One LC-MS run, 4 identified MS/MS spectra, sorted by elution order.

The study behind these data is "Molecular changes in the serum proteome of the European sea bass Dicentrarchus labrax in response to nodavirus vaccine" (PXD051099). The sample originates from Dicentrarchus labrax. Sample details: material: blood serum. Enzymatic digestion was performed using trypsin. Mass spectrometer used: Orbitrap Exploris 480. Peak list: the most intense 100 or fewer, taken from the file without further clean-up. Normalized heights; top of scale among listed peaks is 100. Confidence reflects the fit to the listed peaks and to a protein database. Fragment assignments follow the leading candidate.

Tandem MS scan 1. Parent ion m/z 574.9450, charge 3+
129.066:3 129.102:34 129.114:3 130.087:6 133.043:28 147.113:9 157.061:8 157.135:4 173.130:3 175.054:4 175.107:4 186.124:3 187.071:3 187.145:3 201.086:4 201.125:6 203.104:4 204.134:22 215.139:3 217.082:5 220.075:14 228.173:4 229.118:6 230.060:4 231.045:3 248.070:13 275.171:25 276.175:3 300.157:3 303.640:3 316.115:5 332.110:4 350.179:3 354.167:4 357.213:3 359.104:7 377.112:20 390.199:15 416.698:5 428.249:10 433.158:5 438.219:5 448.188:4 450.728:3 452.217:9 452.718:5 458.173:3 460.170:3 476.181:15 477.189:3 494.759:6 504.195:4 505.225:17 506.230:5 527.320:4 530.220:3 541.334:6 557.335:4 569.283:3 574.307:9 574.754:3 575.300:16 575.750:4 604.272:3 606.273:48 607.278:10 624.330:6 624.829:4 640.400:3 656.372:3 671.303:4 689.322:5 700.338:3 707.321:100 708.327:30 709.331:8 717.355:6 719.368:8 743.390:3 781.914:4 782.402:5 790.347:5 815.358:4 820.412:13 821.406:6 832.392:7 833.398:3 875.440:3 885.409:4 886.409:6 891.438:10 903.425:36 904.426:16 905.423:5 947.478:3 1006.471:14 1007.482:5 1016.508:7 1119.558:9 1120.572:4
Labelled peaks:
mz,ion
147.113,y1 +K
204.134,y2 +G
275.171,y3 +A
390.199,y4 +D
505.225,y5 +D
606.273,y6 +T
303.640,y6^2
707.321,y7 +T
354.167,y7^2
820.412,y8 +I
891.438,y9 +A
1006.471,y10 +D
1119.558,y11 +I
624.330,y12^2 +K
248.070,b2 +C[Carbamidomethyl]S
377.112,b3 +E
476.181,b4 +V
604.272,b5 +K
717.355,b6 +I
832.392,b7 +D
416.698,b7^2
903.425,b8 +A
452.217,b8^2
1016.508,b9 +I
129.102,y1-18
130.087,y1-17
186.124,y2-18
230.060,b2-18
359.104,b3-18
458.173,b4-18
700.338,b6-17
350.179,b6-18^2
815.358,b7-17
885.409,b8-18
886.409,b8-17
133.043,a1
220.075,a2
448.188,a4
129.066,int. AG
175.107,int. TT-28
187.071,int. DA
187.145,int. IT-28
201.125,int. EV-28
203.104,int. TT
215.139,int. IT
217.082,int. SE
228.173,int. VK
229.118,int. EV
300.157,int. IDA
332.110,int. TDD
357.213,int. EVK
428.249,int. KIDA
433.158,int. TTDD
276.175,y3+i
452.718,b8^2+i
477.189,b4+i
506.230,y5+i
607.278,y6+i
624.829,y12^2+i
708.327,y7+i
709.331,y7+2i
833.398,b7+i
904.426,b8+i
905.423,b8+2i
1007.482,y10+i
Peptide: C[Carbamidomethyl]SEVKIDAITTDDAGK (high)

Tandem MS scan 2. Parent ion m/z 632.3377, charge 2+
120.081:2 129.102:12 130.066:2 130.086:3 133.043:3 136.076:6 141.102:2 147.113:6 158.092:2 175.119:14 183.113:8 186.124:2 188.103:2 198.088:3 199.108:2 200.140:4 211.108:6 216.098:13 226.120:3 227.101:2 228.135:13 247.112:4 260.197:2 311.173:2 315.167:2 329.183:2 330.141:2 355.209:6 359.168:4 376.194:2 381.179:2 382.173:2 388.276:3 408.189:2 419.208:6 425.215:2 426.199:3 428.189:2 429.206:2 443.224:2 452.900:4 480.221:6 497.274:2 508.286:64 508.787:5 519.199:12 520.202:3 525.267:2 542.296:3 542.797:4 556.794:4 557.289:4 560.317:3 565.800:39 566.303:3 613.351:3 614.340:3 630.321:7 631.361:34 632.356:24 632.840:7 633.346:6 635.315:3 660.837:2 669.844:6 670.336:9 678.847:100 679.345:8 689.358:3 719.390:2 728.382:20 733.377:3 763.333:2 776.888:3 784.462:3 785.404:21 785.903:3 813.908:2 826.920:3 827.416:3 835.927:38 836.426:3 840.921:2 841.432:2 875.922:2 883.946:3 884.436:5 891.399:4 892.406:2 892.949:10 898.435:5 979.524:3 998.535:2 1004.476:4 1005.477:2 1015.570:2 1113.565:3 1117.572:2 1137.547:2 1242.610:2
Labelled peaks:
mz,ion
147.113,y1 +K
260.197,y2 +I
784.462,y7
480.221,b4
763.333,b7 +PGE
382.173,b7^2
891.399,b8 +Q
1004.476,b9 +L
1117.572,b10 +I
129.102,y1-18
130.086,y1-17
613.351,y5-17
979.524,y9-17
892.406,b8+i
1005.477,b9+i
Peptide: [Gln->pyro-Glu]-QRPDPGEQLIK (fairly high)

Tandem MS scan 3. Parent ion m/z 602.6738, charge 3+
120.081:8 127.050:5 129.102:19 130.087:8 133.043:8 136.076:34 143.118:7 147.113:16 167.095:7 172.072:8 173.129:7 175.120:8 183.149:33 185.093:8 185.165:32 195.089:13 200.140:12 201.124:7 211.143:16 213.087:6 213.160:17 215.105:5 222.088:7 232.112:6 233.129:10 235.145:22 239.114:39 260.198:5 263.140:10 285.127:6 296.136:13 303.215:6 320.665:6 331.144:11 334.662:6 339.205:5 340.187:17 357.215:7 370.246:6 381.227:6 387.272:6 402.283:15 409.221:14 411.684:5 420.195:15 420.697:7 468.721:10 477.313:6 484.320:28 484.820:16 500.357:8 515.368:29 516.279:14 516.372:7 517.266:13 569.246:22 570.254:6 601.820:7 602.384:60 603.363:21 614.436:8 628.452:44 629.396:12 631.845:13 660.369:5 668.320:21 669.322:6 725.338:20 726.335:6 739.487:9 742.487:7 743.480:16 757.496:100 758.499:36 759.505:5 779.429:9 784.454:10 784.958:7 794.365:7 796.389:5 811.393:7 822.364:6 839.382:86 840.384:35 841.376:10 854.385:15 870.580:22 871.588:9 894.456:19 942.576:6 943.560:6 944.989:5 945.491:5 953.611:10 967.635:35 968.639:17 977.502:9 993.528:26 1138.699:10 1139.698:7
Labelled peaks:
mz,ion
147.113,y1 +K
303.215,y2 +R
402.283,y3 +V
515.368,y4 +I
628.452,y5 +I
757.496,y6 +E
870.580,y7 +L
967.635,y8 +P
484.320,y8^2
1138.699,y10 +GN
784.454,y14^2
239.114,b2 +TH
296.136,b3 +G
409.221,b4 +I
569.246,b5 +C[Carbamidomethyl]
285.127,b5^2
668.320,b6 +V
334.662,b6^2
725.338,b7 +G
839.382,b8 +N
420.195,b8^2
468.721,b9^2 +P
129.102,y1-18
130.087,y1-17
739.487,y6-18
370.246,y6-18^2
822.364,b8-17
411.684,b8-17^2
381.227,a4
811.393,a8
167.095,int. HG-28
172.072,int. GN
183.149,int. PL-28
185.165,int. IV-28
195.089,int. HG
211.143,int. PL
213.160,int. IV
331.144,int. GIC[Carbamidomethyl]
340.187,int. PLE
133.043,imm. C(cam)
420.697,b8^2+i
484.820,y8^2+i
516.372,y4+i
570.254,b5+i
669.322,b6+i
726.335,b7+i
758.499,y6+i
759.505,y6+2i
784.958,y14^2+i
840.384,b8+i
871.588,y7+i
968.639,y8+i
1139.698,y10+i
Peptide: THGIC[Carbamidomethyl]VGNPLEIIVRK (high)

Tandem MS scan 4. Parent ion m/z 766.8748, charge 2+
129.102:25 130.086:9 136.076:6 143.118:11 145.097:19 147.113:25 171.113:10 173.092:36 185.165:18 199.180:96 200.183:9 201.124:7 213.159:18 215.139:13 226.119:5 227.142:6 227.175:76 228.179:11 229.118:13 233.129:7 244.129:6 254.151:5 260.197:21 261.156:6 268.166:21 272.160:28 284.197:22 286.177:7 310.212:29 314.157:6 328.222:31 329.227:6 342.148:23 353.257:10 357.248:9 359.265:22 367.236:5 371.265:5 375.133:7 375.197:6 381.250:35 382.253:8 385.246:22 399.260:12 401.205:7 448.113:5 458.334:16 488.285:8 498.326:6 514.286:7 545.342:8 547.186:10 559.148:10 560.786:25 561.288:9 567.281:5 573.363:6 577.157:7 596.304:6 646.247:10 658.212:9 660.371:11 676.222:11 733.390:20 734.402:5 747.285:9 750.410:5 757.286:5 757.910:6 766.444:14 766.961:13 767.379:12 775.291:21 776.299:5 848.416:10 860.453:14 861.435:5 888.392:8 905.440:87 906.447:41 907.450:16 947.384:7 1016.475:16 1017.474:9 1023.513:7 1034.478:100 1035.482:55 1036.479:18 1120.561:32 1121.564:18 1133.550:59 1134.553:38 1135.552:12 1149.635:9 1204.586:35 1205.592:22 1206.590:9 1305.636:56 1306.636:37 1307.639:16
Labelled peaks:
mz,ion
147.113,y1 +K
545.342,y4 +LRE
660.371,y5 +D
860.453,y7 +AE
1023.513,y8 +Y
1120.561,y9 +P
560.786,y9^2
596.304,y10^2 +A
342.148,b3 +[Gln->pyro-Glu]-QMV
129.102,y1-18
130.086,y1-17
314.157,a3
136.076,imm. Y
561.288,y9^2+i
1121.564,y9+i
Peptide: [Gln->pyro-Glu]-QMVAPYAEDLREK (fairly high)
Probable co-eluting peptide: ILTAVEGDC[Carbamidomethyl]DVVLK, charge 2, m/z 766.40; its peaks: b2 227.175, y2 260.197, b3 328.222, y3 359.265, b4 399.260, y4 458.334, b5 498.326, y5 573.363, y6 733.390, y7 848.416, y8 905.440, y9 1034.478, y10 1133.550, y11 1204.586, y12 1305.636